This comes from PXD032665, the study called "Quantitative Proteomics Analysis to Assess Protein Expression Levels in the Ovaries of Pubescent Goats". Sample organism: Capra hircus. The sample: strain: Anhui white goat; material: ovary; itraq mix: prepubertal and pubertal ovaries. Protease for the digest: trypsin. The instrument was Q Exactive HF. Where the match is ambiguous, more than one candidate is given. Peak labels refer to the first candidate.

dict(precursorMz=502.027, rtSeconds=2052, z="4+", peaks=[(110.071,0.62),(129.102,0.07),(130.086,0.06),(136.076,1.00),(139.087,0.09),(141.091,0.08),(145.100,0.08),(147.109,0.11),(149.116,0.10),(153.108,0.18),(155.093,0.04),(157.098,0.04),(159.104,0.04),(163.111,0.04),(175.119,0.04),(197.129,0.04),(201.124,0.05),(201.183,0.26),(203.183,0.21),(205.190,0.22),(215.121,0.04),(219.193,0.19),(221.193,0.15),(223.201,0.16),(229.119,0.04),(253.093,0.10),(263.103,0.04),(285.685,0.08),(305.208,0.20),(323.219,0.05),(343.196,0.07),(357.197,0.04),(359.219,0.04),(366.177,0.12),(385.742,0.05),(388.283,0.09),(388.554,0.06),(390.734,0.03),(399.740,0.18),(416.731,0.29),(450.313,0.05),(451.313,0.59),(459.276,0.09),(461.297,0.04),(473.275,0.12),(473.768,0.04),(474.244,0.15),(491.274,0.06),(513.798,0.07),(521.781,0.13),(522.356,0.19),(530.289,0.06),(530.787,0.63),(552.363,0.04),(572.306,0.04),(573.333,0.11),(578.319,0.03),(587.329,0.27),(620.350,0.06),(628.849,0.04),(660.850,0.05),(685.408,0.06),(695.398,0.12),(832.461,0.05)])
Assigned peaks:
m/z 110.071: imm. H
m/z 136.076: imm. Y
m/z 201.124: a2
m/z 229.119: b2
m/z 253.093: int(DH)
m/z 263.103: int(FD)
m/z 366.177: b3
m/z 390.734: b4-H2O²⁺
m/z 399.740: b4²⁺
m/z 416.731: y4²⁺
m/z 451.313: y1
m/z 473.275: b5²⁺
m/z 521.781: b6-H2O²⁺
m/z 522.356: y2
m/z 530.787: b6²⁺
m/z 578.319: b7-H2O²⁺
m/z 587.329: b7²⁺
m/z 660.850: b8²⁺
m/z 685.408: y3
m/z 695.398: int(K(+304.21)FD)
m/z 832.461: y4
Match: LDHK(+304.21)FDLM(+15.99)YAK(+304.21) (0.99)
Modifications: an iTRAQ 8-plex tag on K4, oxidation on M8 and an iTRAQ 8-plex tag on K11 | Chemical formula: C78[13C]14H145N21[15N]2O24S | Cleavages seen: 9 of 10 | Observed mass: 2004.079 Da